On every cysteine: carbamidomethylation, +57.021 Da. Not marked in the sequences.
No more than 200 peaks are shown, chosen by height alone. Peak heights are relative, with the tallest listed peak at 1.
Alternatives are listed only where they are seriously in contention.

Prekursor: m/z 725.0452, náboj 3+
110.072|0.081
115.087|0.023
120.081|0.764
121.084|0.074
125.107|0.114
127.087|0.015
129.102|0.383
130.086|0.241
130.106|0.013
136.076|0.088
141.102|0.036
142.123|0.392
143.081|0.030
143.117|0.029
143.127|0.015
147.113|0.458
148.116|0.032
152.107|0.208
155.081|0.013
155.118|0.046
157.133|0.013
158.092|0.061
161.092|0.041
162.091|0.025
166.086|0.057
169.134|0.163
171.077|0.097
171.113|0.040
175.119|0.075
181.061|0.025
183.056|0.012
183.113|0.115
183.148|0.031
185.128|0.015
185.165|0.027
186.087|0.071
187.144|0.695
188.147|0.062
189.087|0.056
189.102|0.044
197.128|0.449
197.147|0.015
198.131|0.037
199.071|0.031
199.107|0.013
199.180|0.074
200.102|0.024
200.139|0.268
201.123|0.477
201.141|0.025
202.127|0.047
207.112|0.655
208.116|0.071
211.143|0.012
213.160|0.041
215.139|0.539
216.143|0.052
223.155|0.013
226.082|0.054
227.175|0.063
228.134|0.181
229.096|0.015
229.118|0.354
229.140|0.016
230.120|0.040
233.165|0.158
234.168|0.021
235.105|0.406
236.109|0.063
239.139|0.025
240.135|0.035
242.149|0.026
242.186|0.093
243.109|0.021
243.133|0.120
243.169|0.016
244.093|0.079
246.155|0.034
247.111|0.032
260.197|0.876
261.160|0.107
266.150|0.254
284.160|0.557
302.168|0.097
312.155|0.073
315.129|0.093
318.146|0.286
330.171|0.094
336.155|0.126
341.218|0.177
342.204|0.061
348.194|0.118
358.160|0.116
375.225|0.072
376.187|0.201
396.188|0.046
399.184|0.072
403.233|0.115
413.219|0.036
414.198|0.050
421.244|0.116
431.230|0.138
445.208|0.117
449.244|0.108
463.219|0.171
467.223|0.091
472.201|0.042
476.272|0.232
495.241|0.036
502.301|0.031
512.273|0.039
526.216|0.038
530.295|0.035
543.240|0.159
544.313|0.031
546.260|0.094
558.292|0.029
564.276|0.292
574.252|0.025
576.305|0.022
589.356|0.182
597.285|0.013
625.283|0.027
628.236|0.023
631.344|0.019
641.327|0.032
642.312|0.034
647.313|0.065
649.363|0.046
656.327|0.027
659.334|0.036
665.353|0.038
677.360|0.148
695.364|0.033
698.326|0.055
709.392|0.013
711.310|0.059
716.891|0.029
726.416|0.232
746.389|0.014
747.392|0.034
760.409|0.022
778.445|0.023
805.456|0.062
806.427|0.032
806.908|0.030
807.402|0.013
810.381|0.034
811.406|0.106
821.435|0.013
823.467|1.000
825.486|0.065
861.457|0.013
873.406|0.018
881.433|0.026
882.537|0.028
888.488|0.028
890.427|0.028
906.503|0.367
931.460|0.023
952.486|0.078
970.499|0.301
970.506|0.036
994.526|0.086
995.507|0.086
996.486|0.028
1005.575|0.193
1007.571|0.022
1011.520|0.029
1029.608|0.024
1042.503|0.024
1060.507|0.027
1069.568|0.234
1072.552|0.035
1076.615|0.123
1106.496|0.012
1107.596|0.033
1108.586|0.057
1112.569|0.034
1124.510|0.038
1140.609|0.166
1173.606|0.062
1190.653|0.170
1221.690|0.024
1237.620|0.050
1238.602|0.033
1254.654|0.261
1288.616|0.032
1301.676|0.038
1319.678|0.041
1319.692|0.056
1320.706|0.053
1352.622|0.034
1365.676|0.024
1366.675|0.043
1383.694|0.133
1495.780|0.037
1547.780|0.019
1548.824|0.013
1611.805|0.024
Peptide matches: {"LTSFLDLENAVM[Oxidation]PHLTDLK": 0.99}
Modifications: oxidation on M12 | Formula: C97H157N23O31S | Mass error: +0.1 ppm | Bond coverage: 15 of 18 | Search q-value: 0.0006 | Observed mass: 2172.114 Da
Fragment ions: 110.07 imm(H), 120.08 imm(F), 121.08 imm(F) iso1, 129.10 y1-H2O+, 130.09 y1-NH3+, 130.11 y1-H2O+ iso1, 143.12 internal-AV-CO, 147.11 y1+, 148.12 y1+ iso1, 158.09 internal-NA-CO, 161.09 internal-TS-CO, 171.08 internal-TS-H2O, 171.11 internal-AV, 186.09 internal-NA, 187.14 a2+, 188.15 a2+ iso1, 189.09 internal-TS, 197.13 b2-H2O+, 198.13 b2-H2O+ iso1, 201.12 internal-LD-CO, 202.13 internal-LD-CO iso1, 207.11 internal-SF-CO, 208.12 internal-SF-CO iso1, 215.14 b2+, 216.14 b2+ iso1, 226.08 internal-EN-H2O, 229.12 internal-LD, 230.12 internal-LD iso1, 233.17 internal-FL-CO, 234.17 internal-FL-CO iso1, 235.11 internal-SF, 236.11 internal-SF iso1, 242.19 y2-H2O+, 243.13 internal-LE, 243.17 y2-NH3+, 244.09 internal-EN, 247.11 internal-VM[Oxidation], 260.20 y2+, 261.16 internal-FL, 284.16 b3-H2O+, 302.17 b3+, 315.13 internal-ENA, 318.15 internal-AVM[Oxidation], 336.16 internal-TSF, 342.20 internal-LDL, 348.19 internal-SFL, 358.16 internal-DLE, 375.23 y3+, 376.19 internal-FLD, 403.23 y7-H2O++, 414.20 internal-ENAV, 421.24 a4+, 431.23 b4-H2O+, 449.24 b4+, 463.22 internal-SFLD, 467.22 internal-HLTD, 472.20 internal-DLEN, 476.27 y4+, 495.24 internal-M[Oxidation]PHL, 544.31 b5-H2O+, 564.28 internal-PHLTD, 589.36 y5+, 659.33 b6-H2O+, 677.36 internal-PHLTDL, 709.39 y6-NH3+, 805.46 y7-H2O+, 823.47 y7+, 906.50 y8-CH4SO+, 952.49 y8-H2O+, 970.50 y8+, 1005.58 y9-CH4SO+, 1069.57 y9+, 1076.62 y10-CH4SO+, 1140.61 y10+, 1190.65 y11-CH4SO+, 1237.62 y11-NH3+, 1254.65 y11+, 1319.69 y12-CH4SO+, 1320.71 y12-CH4SO+ iso1, 1365.68 y12-H2O+, 1366.68 y12-NH3+, 1383.69 y12+, 1611.81 y14+

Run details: The study covers Spodoptera frugiperda and Trichoplusia ni. Sample conditions: strain: Sf21; material: cells; extract: tryptic peptides, high pH reversed-phase prefractionated; method: MaxQuant Andromeda peak list, HCD FTMS. Digestion of the proteins employed trypsin. The software merged each recognised isotope cluster into one peak at charge 1.